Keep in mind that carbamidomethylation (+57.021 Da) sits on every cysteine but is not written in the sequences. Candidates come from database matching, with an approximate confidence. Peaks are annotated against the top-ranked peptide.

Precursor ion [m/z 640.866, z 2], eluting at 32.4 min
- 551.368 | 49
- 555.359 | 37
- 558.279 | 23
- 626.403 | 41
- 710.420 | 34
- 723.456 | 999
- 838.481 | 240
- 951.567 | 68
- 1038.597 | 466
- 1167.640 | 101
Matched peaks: 723.46: y7, 1038.60: y10, 838.48: y8, 1167.64: y11, 951.57: y9, 551.37: int PALLR, 626.40: y6, 555.36: y5, 558.28: b5
Call: IESLDPALLRPG
Est. probability: 99%
Mods: none | Molecular formula: C57H97N15O18 | Explained intensity: 98% | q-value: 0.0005 | Neutral mass: 1279.717 Da | Cleavage: one end was not made by the enzyme | Stretches of unproven order: L8-G12

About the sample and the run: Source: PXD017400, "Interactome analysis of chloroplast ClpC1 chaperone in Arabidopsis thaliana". Sample organism: Arabidopsis thaliana. Conditions of this sample: material: rosette leaf, StrepTactin affinity eluate. Digestion: trypsin. Analysis was carried out on Q Exactive.